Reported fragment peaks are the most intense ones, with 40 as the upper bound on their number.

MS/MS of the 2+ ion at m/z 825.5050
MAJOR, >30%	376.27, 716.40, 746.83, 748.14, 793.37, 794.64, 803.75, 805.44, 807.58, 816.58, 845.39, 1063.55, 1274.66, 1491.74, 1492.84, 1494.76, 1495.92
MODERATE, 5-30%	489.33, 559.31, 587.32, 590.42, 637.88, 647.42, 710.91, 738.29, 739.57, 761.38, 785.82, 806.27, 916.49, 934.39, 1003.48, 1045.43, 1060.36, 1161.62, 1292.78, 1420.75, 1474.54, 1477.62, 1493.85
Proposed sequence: [TMT6plex]-K[TMT6plex]EEGTGTLK[TMT6plex] [firm, 99%]
Modifications: a TMT 6/10/11-plex tag on the N-terminus, a TMT 6/10/11-plex tag on K1 and a TMT 6/10/11-plex tag on K9
Chemical formula: C64[13C]12H131N14[15N]3O22
Error: -0.8 ppm
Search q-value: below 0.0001
Protein's organism: Mus musculus
Measured neutral mass: 1648.995 Da
Fragment assignments: y1 = 376.27, y2 = 489.33, a1 = 559.31, b1 = 587.32, y3 = 590.42, b8++ = 637.88, y4 = 647.42, b2 = 716.40, y6 = 805.44, y6 M+1 = 806.27, p-H2O++ = 816.58, b3 = 845.39, y7-H2O = 916.49, y7 = 934.39, b5 = 1003.48, y8-H2O = 1045.43, y8 = 1063.55, b7 = 1161.62, b8 = 1274.66

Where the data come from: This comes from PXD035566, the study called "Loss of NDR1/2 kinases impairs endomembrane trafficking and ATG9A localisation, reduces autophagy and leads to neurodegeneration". The sample analysed here came from Mus musculus. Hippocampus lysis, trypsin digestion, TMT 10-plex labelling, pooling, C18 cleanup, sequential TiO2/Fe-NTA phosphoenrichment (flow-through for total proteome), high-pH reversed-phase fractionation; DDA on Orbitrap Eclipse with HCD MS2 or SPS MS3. Sample conditions: strain: C57BL/6J background; material: hippocampus; time: postnatal day 20; extract: total proteome (phospho-enrichment flow-through), high-pH reversed-phase fraction; tmt mix: 5 control and 5 Ndr1/2 double knockout hippocampi; fraction: high-pH fraction 4. Digestion: trypsin. Spectra from Orbitrap Eclipse, fragmentation method CID. Low-resolution MS/MS; allow 0.5 m/z on fragment masses.